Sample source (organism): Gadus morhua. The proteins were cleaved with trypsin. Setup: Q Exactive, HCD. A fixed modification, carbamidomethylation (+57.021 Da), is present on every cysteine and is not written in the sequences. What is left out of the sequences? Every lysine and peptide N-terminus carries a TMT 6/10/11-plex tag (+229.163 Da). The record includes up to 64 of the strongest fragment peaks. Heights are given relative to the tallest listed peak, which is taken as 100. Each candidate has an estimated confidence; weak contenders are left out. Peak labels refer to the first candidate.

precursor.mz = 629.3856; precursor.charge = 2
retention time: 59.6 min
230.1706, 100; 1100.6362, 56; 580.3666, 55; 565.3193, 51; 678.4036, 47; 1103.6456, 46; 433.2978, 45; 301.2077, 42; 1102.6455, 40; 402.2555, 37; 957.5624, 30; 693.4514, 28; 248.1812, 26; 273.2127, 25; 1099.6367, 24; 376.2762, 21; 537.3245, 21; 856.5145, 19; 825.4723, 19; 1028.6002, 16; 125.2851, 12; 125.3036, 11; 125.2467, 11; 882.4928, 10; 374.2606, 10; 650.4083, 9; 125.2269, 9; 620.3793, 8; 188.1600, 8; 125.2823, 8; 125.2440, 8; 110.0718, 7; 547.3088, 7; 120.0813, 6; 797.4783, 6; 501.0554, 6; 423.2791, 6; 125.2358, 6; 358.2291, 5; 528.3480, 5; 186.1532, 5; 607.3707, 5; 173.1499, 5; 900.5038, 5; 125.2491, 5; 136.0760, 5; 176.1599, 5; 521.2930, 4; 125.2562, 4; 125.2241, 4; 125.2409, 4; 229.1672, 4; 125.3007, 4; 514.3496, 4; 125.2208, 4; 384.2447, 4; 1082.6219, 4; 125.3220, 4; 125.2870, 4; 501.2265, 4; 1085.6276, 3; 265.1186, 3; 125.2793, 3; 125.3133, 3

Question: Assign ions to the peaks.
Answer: 376.2762: y1 | 433.2978: y2 | 580.3666: y3 | 693.4514: y4 | 856.5145: y5 | 957.5624: y6 | 301.2077: b1 | 402.2555: b2 | 565.3193: b3 | 678.4036: b4 | 825.4723: b5 | 882.4928: b6 | 384.2447: b2-18 | 547.3088: b3-18 | 273.2127: a1 | 374.2606: a2 | 537.3245: a3 | 650.4083: a4 | 797.4783: a5 | 620.3793: prec-18^2 | 265.1186: int. TY | 120.0813: immonium F | 136.0760: immonium Y | 230.1706: intact tag

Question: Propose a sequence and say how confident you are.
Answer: ATYLFGK
P(correct): 99%
Other contenders: -

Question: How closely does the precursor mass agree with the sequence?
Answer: From the calculated m/z, 629.3840, an error of +2.5 ppm follows.